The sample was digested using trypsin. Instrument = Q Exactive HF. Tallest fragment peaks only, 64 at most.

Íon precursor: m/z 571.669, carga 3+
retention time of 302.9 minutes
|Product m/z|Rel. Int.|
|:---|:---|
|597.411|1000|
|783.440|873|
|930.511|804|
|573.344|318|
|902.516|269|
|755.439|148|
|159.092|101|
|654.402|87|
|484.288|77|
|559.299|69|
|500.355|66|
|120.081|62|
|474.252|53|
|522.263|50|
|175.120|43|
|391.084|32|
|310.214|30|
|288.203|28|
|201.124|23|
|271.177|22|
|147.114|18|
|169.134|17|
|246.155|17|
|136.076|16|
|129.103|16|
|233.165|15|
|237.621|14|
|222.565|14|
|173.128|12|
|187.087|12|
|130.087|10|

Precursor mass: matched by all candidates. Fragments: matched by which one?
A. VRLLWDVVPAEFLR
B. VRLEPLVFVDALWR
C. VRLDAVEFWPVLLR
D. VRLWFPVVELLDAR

C
In terms of matched b and y ions, the counts are 3 for A, 1 for B, 8 for C and 2 for D.

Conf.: very strong, 99%
Identified fragments: imm. F (120.081); imm. W (159.092); y1 (175.120); y2-NH3 (271.177); y2 (288.203); PVL internal (310.214); b4 (484.288); y4 (500.355); y5 (597.411); b6 (654.402); b7 (783.440); a8 (902.516); b8 (930.511)